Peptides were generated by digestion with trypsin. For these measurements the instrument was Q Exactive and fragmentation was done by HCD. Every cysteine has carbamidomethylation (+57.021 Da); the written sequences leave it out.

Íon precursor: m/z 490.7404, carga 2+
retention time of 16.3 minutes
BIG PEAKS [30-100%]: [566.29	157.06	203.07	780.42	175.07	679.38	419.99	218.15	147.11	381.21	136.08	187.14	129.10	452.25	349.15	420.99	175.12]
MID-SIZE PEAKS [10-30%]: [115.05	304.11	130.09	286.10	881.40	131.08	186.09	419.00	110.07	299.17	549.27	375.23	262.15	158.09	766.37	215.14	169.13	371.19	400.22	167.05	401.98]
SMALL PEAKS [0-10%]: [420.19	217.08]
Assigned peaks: y1 = 175.12, y3 = 375.23, y6 = 766.37, y7 = 881.40, y1-NH3 = 158.09
Rank 1: VDEM(diox)VTVR [toss-up]